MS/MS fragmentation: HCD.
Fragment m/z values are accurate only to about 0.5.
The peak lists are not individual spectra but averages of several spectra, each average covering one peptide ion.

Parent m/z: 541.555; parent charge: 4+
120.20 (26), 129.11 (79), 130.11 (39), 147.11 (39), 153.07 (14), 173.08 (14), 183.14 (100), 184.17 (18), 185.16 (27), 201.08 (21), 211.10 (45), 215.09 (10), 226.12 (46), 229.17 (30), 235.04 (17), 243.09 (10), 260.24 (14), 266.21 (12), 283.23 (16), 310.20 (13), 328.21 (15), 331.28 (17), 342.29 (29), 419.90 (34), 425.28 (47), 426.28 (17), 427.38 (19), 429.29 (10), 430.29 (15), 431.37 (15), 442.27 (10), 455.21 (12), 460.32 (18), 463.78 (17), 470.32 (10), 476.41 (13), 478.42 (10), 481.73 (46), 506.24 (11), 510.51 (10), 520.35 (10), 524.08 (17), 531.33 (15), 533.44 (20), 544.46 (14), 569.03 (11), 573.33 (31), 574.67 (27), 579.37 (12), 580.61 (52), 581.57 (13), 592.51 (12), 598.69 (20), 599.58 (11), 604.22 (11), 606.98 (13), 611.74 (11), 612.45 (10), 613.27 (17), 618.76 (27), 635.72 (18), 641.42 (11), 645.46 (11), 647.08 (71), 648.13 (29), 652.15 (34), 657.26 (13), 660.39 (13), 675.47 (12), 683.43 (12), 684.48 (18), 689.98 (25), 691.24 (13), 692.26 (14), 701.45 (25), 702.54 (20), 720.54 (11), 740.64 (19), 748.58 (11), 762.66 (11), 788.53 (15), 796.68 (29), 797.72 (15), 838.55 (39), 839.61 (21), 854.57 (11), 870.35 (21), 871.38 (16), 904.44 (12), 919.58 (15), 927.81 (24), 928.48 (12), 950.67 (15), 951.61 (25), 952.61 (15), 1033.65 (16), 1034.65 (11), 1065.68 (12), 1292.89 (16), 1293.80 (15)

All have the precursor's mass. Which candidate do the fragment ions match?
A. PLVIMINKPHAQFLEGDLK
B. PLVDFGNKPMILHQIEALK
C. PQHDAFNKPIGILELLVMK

PLVDFGNKPMILHQIEALK, option B. The matched b and y ions number 18 for A, 31 for B and 7 for C.

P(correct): 0.99
Ions assigned:
* 120.20 = immonium F
* 129.11 = y1-H2O
* 147.11 = y1
* 183.14 = a2
* 211.10 = b2
* 260.24 = y2
* 310.20 = b3
* 331.28 = y3
* 419.90 = y7++
* 425.28 = b4
* 426.28 = b4 isotope
* 442.27 = y4-H2O
* 460.32 = y4
* 573.33 = y5
* 580.61 = y15+++
* 606.98 = b11++
* 647.08 = y11++
* 652.15 = y17+++
* 701.45 = y6
* 796.68 = y14++
* 838.55 = y7
* 839.61 = y7 isotope
* 927.81 = y16++
* 951.61 = y8
* 1033.65 = y18++